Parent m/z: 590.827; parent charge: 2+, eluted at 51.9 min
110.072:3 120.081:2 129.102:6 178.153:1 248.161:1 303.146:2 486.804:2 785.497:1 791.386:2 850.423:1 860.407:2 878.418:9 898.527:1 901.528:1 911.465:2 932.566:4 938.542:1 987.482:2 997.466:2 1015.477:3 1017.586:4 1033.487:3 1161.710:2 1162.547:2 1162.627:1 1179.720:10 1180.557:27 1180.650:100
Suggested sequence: LRVEFPRTY (highly likely)
PTMs: none; Chemical formula: C55H85N15O14; Monoisotopic mass: 1179.6400 Da; Matched intensity: 53%; Cleavages seen: 2 of 8; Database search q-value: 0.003; Protein match: Serine/arginine-rich splicing factor 9 (SRSF9, Q13242); Observed mass: 1179.639 Da; Order not shown by the fragments: L1-R2, V3-R7, T8-Y9
Identified fragments: y7 at 911.47; b7 at 898.53; prec at 1180.65; F immonium at 120.08

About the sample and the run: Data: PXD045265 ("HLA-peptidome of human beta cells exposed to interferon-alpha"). The sample analysed here came from Homo sapiens. The analysis was done without digesting the sample with a protease. The experiment used Q Exactive HF as its mass spectrometer.